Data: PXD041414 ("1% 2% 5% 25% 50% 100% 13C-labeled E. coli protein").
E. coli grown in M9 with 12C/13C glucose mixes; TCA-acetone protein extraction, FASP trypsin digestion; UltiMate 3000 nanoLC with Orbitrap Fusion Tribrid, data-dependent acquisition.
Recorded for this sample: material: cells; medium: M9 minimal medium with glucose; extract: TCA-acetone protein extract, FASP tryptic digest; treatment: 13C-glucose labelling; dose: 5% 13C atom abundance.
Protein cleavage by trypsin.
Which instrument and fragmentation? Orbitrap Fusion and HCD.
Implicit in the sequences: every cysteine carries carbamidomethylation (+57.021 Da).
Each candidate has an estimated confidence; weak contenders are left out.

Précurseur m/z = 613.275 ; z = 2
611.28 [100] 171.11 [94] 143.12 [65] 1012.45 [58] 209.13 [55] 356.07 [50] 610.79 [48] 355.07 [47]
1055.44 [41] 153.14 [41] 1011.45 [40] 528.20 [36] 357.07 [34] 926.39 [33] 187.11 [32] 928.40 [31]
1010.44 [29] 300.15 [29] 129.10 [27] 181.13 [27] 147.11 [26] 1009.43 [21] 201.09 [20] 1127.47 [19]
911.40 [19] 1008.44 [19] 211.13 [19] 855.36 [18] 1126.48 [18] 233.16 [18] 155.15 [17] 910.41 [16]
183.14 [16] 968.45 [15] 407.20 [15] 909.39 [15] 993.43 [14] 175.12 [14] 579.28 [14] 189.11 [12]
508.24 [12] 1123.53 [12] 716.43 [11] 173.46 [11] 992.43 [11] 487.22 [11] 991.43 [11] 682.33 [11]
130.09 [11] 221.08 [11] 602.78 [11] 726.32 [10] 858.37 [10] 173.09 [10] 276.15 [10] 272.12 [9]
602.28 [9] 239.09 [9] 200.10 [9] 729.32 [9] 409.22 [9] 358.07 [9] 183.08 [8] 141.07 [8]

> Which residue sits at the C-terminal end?
Lysine, symbol K.

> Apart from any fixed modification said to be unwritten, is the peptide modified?
Modified: yes (oxidation on M6).

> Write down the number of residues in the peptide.
11 residues in total.

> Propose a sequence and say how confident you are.
1. VAEAEM(ox)ATMEK (confidence 0.99)

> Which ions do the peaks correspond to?
129.10 y1-18, 130.09 y1-17, 143.12 a2, 147.11 y1, 171.11 b2, 272.12 int(AEA), 276.15 y2, 300.15 b3, 407.20 y3, 508.24 y4, 579.28 y5, 726.32 y6, 855.36 y7, 926.39 y8, 1055.44 y9, 1126.48 y10, 1127.47 y10+i

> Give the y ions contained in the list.
y1, y2, y3, y4, y5, y6, y7, y8, y9 and y10.